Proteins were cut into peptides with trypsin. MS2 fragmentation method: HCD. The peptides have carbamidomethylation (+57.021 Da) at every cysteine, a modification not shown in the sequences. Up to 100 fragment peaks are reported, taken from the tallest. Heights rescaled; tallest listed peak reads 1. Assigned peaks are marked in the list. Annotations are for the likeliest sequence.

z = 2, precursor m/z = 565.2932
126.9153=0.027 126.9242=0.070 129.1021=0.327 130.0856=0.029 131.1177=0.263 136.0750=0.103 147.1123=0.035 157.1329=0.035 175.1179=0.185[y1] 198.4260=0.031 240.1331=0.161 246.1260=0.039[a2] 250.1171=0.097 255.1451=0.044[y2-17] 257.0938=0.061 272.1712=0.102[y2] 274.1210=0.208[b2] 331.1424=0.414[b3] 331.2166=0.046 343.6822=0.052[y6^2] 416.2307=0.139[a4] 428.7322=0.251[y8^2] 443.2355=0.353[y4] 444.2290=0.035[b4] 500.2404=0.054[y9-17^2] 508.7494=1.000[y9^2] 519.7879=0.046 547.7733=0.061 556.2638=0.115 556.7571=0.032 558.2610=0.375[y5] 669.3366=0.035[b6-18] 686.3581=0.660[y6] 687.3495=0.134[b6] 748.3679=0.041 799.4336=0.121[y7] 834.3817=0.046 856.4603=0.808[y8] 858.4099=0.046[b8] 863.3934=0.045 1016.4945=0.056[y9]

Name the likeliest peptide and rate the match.
LCGIKDGNPR [near certain]

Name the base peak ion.
The peak at m/z 508.7494 is y9^2: the last 9 residues (CGIKDGNPR), charge 2+.

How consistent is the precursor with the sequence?
Theory gives m/z 565.2928; the error is then +0.8 ppm.